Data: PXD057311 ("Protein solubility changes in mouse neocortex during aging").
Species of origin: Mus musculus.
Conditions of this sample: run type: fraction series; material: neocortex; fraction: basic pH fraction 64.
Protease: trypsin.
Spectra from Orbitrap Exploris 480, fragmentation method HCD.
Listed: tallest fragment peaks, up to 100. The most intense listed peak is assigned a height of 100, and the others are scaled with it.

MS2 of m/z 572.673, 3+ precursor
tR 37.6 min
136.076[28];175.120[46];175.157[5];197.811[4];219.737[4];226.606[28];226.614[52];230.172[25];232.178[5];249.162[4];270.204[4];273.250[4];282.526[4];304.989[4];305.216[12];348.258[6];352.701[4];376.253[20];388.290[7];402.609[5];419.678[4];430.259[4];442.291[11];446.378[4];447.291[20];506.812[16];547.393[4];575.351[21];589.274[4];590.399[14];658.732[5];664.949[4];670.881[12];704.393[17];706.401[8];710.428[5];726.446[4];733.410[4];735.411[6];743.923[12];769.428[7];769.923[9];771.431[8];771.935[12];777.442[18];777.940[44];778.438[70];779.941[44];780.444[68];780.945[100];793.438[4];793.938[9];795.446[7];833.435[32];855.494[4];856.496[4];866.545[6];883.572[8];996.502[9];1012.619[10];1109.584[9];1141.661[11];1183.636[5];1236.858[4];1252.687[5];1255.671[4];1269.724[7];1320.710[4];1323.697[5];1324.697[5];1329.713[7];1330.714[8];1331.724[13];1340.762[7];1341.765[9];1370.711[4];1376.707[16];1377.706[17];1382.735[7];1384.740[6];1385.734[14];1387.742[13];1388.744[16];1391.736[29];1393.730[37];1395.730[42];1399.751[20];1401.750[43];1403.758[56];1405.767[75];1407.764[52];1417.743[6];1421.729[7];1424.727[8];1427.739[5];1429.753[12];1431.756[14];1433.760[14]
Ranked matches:
#1 [TMTpro]-AAQEEYIK[TMTpro]R (confidence 99%)
Matched intensity: 22%
Bonds covered: 8 of 8
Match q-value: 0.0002
Neutral mass: 1714.997 Da
Peak labels:
- y1, 175.120
- b5, 833.435
- imm(Y), 136.076
- b3, 575.351
- b1, 376.253
- b2, 447.291
- b4, 704.393
- y5++, 506.812
- y2-NH3, 590.399
- whole tag, 305.216
- y8++, 670.881
- y4++, 442.291
- y6, 1141.661
- y5, 1012.619
- b7, 1109.584
- y8 13C, 1341.765
- b6, 996.502
- y4, 883.572
- y7, 1269.724
- y8, 1340.762
- a1, 348.258
- y4-NH3, 866.545
- y7-NH3, 1252.687